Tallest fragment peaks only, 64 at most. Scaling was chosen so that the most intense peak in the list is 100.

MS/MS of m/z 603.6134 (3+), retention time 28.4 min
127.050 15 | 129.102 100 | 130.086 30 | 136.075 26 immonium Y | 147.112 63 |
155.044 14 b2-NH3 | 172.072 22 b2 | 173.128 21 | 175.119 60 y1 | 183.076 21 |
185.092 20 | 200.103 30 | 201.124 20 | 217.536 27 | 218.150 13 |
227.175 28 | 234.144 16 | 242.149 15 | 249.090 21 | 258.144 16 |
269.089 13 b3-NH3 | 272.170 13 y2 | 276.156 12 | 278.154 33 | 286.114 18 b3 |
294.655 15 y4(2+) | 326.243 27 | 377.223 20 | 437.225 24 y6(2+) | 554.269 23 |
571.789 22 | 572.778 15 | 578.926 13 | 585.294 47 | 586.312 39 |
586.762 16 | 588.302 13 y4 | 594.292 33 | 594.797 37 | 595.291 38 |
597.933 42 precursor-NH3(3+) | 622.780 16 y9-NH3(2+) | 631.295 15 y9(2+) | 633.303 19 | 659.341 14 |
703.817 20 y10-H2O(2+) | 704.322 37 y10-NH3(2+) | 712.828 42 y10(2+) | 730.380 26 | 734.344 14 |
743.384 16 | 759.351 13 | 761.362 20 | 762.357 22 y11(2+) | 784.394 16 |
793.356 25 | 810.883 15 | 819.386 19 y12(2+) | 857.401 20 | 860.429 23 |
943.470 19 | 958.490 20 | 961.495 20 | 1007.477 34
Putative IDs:
1) GNNVYC[+57.0215]LDREC[+57.0215]RPR 99%
Mods: carbamidomethylation on C6 and carbamidomethylation on C11 | Molecular formula: C72H117N27O24S2 | Monoisotopic mass: 1807.8206 Da | Mass error: -1.2 ppm | Share of listed intensity explained: 27% | Bond coverage: 8 of 13 | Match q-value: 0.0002 | Measured neutral mass: 1807.818 Da

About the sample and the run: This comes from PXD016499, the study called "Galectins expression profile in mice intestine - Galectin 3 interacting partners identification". This sample is of Mus musculus origin. Sample conditions: strain: C57BL/6; material: jejunum enterocytes. The proteins had been digested by trypsin. Fragmented by HCD.